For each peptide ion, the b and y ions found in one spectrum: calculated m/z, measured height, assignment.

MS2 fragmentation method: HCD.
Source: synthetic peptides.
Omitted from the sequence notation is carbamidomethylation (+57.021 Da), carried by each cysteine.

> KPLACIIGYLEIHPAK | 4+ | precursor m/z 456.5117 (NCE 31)
mz 147.113 | ab 11 | label y1
mz 218.150 | ab 7 | label y2
mz 226.155 | ab 6 | label b2
mz 283.176 | ab 1 | label y5^2+
mz 285.657 | ab 10 | label b5^2+
mz 315.203 | ab 67 | label y3
mz 339.239 | ab 9 | label b3
mz 404.240 | ab 22 | label y7^2+
mz 410.276 | ab 21 | label b4
mz 452.262 | ab 23 | label y4
mz 485.771 | ab 8 | label y8^2+
mz 514.282 | ab 25 | label y9^2+
mz 565.346 | ab 28 | label y5
mz 570.307 | ab 91 | label b5
mz 570.824 | ab 5 | label y10^2+
mz 683.391 | ab 100 | label b6
mz 686.389 | ab 2 | label b12^2+
mz 694.388 | ab 56 | label y6
mz 796.475 | ab 2 | label b7
mz 807.472 | ab 53 | label y7
mz 970.536 | ab 2 | label y8
mz 1027.557 | ab 14 | label y9

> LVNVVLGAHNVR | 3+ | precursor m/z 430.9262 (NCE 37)
mz 175.119 | ab 17 | label y1
mz 213.160 | ab 23 | label b2
mz 263.148 | ab 16 | label y4^2+
mz 274.187 | ab 7 | label y2
mz 298.667 | ab 6 | label y5^2+
mz 327.178 | ab 17 | label y6^2+
mz 383.720 | ab 20 | label y7^2+
mz 388.230 | ab 15 | label y3
mz 426.271 | ab 1 | label b4
mz 433.254 | ab 5 | label y8^2+
mz 482.788 | ab 1 | label y9^2+
mz 525.289 | ab 20 | label y4
mz 596.326 | ab 13 | label y5
mz 653.348 | ab 100 | label y6
mz 766.432 | ab 84 | label y7
mz 865.500 | ab 48 | label y8
mz 964.569 | ab 3 | label y9
mz 1078.612 | ab 1 | label y10

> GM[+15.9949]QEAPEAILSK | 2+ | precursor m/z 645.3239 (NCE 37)
mz 147.113 | ab 28 | label y1
mz 205.064 | ab 64 | label b2
mz 234.145 | ab 81 | label y2
mz 333.123 | ab 29 | label b3
mz 347.229 | ab 84 | label y3
mz 379.226 | ab 36 | label y7^2+
mz 414.745 | ab 3 | label y8^2+
mz 460.313 | ab 30 | label y4
mz 462.165 | ab 11 | label b4
mz 531.350 | ab 35 | label y5
mz 533.202 | ab 4 | label b5
mz 660.393 | ab 11 | label y6
mz 757.445 | ab 100 | label y7
mz 759.298 | ab 1 | label b7
mz 828.483 | ab 49 | label y8
mz 830.335 | ab 1 | label b8
mz 957.525 | ab 16 | label y9
mz 1085.584 | ab 7 | label y10

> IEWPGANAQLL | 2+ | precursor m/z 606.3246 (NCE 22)
mz 132.102 | ab 32 | label y1
mz 243.134 | ab 38 | label b2
mz 245.186 | ab 56 | label y2
mz 373.245 | ab 6 | label y3
mz 429.213 | ab 43 | label b3
mz 526.266 | ab 9 | label b4
mz 558.325 | ab 10 | label y5
mz 654.325 | ab 18 | label b6
mz 768.367 | ab 15 | label b7
mz 783.436 | ab 100 | label y8
mz 839.405 | ab 10 | label b8
mz 967.463 | ab 82 | label b9
mz 1080.547 | ab 29 | label b10

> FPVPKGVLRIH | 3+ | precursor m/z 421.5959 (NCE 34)
mz 156.077 | ab 23 | label y1
mz 245.128 | ab 14 | label b2
mz 269.161 | ab 4 | label y2
mz 269.677 | ab 1 | label y4^2+
mz 319.211 | ab 1 | label y5^2+
mz 344.197 | ab 2 | label b3
mz 347.722 | ab 4 | label y6^2+
mz 411.769 | ab 38 | label y7^2+
mz 425.262 | ab 7 | label y3
mz 441.250 | ab 1 | label b4
mz 460.295 | ab 100 | label y8^2+
mz 497.813 | ab 1 | label b9^2+
mz 509.830 | ab 8 | label y9^2+
mz 538.346 | ab 20 | label y4
mz 637.414 | ab 6 | label y5
mz 694.436 | ab 84 | label y6
mz 822.531 | ab 18 | label y7
mz 919.584 | ab 25 | label y8
mz 1018.652 | ab 1 | label y9

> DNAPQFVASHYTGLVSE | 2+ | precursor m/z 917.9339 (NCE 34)
mz 148.060 | ab 27 | label y1
mz 230.077 | ab 100 | label b2
mz 235.092 | ab 74 | label y2
mz 301.114 | ab 26 | label b3
mz 334.161 | ab 8 | label y3
mz 526.226 | ab 2 | label b5
mz 673.294 | ab 6 | label b6
mz 751.357 | ab 2 | label b14^2+
mz 768.377 | ab 4 | label y7
mz 772.362 | ab 6 | label b7
mz 843.400 | ab 3 | label b8
mz 905.436 | ab 5 | label y8
mz 930.432 | ab 9 | label b9
mz 992.468 | ab 5 | label y9
mz 1063.505 | ab 5 | label y10
mz 1067.490 | ab 4 | label b10
mz 1162.574 | ab 4 | label y11
mz 1230.554 | ab 3 | label b11
mz 1309.642 | ab 3 | label y12
mz 1331.601 | ab 2 | label b12
mz 1388.623 | ab 4 | label b13